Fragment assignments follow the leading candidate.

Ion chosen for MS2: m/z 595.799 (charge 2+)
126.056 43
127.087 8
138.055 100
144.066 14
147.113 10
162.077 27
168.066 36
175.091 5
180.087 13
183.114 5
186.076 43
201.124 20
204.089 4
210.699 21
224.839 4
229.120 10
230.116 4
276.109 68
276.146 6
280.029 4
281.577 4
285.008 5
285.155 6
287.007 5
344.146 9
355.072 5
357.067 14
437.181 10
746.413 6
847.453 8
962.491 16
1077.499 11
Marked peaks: 147.113 (y1), 201.124 (a2), 229.120 (b2), 344.146 (b3), 746.413 (y6), 847.453 (y7), 962.491 (y8), 1077.499 (y9)
Candidate peptides:
#1 LDDTTQQIEK (99%)
Formula: C49H83N13O21; Cleavages seen: 5 of 9; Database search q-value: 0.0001; Species: Bacillus subtilis

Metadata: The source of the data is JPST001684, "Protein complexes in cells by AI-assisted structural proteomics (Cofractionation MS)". This sample is of Bacillus subtilis subsp. subtilis str. 168 origin. Recorded for this sample: strain: 168. Digestion of the proteins employed trypsin. Acquired on Q Exactive.